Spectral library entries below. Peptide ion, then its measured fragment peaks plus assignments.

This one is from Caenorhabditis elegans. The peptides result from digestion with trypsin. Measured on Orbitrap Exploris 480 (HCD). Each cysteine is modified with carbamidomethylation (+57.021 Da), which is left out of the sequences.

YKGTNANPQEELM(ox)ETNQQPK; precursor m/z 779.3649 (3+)
129.101 (551) [y1-H2O]
136.075 (154) [Imm-Y]
147.112 (172) [y1]
226.118 (428) [int(PQ)]
226.153 (147) [y2-H2O]
244.164 (927) [y2]
292.164 (164) [b2]
344.156 (179) [int(TNQ)]
355.160 (315) [int(PQE)]
372.223 (148) [y3]
484.203 (190) [int(PQEE)]
496.229 (172) [y8^2]
552.257 (207) [b10^2]
552.765 (221) [y9^2]
599.752 (144)
614.322 (273) [y5]
635.313 (193) [b6]
715.369 (500) [y6]
732.327 (299) [b7-NH3]
749.353 (999) [b7]
758.027 (199) [p-CH4SO^3]
762.363 (189) [y13-CH4SO^2]
785.363 (125) [y13-H2O^2]
785.860 (229) [y13-NH3^2]
794.367 (527) [y13^2]
844.411 (746) [y7]
924.935 (139)
927.443 (336) [y8-CH4SO]
941.410 (127)
974.447 (391)
991.443 (792) [y8]
1103.498 (180) [b10]
1104.516 (435) [y9]
1105.538 (170)
1232.550 (312) [b11]
1233.572 (505) [y10]
1234.560 (169)
1345.605 (189)
1362.625 (167) [y11]
2374.409 (135)
How sure: 99%

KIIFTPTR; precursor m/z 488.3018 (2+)
120.080 (79) [Imm-F]
129.102 (999)
129.114 (49) [Imm-R]
130.086 (64)
147.112 (102)
159.076 (58)
171.112 (94) [int(TP-CO)]
173.128 (43)
175.118 (179) [y1]
185.164 (149)
197.164 (191)
199.107 (44) [int(TP)]
213.158 (53)
214.190 (39) [a2]
225.157 (40) [b2-NH3]
242.185 (76) [b2]
262.140 (50)
303.131 (38)
327.278 (43) [a3]
355.270 (40) [b3]
356.193 (36) [y3-NH3]
363.197 (95)
373.218 (55) [y3]
388.699 (50)
474.264 (128) [y4]
479.789 (37) [p-NH3^2]
492.240 (112)
537.720 (64)
563.272 (160)
573.711 (155)
584.302 (65)
595.733 (37)
602.311 (63)
621.331 (403) [y5]
678.302 (236)
679.318 (72)
734.416 (851) [y6]
749.333 (220)
776.384 (135)
847.500 (322) [y7]
How sure: 99%